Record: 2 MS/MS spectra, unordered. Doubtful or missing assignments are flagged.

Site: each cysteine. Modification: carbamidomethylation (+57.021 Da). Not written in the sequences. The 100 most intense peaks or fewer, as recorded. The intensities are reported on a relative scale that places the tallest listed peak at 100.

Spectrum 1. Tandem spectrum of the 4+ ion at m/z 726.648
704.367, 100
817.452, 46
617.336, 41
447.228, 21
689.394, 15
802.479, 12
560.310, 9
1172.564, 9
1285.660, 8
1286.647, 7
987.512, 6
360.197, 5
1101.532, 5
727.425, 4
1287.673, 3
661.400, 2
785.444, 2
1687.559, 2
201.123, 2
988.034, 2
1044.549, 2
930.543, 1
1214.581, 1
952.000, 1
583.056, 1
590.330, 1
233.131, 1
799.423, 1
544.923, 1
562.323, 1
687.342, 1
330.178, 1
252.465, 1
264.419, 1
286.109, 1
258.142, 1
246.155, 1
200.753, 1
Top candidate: no confident match

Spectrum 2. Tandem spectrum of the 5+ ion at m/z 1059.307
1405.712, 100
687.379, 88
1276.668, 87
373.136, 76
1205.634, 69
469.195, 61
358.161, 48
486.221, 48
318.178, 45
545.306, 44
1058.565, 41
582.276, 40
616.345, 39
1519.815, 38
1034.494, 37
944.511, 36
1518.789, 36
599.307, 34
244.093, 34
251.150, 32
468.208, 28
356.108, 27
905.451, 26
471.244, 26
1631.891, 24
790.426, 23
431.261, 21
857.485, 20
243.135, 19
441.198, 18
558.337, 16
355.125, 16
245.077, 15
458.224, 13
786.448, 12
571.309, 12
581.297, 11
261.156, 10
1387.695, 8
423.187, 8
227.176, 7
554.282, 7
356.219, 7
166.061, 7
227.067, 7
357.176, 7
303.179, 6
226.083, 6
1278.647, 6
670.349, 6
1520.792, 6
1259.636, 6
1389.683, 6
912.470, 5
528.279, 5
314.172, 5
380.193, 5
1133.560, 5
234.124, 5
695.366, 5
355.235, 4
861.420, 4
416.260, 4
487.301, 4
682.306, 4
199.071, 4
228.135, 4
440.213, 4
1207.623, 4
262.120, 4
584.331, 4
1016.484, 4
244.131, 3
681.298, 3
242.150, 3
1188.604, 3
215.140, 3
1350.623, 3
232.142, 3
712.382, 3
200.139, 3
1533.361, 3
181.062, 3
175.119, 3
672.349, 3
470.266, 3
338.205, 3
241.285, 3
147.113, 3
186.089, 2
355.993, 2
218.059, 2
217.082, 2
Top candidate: no confident match

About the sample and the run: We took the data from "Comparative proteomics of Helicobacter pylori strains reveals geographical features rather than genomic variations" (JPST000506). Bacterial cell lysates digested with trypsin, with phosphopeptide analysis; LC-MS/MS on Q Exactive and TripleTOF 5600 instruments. Experimental condition: organism: Helicobacter pylori. Digested with trypsin.